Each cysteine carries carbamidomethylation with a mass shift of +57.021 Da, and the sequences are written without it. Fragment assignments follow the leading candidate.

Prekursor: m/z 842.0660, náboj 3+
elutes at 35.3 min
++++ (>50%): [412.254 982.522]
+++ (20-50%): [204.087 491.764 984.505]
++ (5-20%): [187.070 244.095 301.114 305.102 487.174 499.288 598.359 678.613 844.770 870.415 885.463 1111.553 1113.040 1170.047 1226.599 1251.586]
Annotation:
y4+	412.254
y5+	499.288
y6+	598.359
y9+	885.463
y10+	982.522
y10++	491.764
y11+	1111.553
y12+	1226.599
y16++	870.415
b2+	187.070
b3+	244.095
b4+	301.114
b6+	487.174
First choice: DAGGGEANLEQKQDEPATDVSPPAK (confidence 99%)
Mods: none | Precursor mass error: +1.5 ppm | Taxon: Nasonia vitripennis | Neutral mass: 2523.176 Da

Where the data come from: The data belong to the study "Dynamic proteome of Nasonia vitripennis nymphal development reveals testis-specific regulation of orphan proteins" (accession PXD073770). This one is from Nasonia vitripennis. Proteins were digested with trypsin. Spectrometer: Q Exactive HF.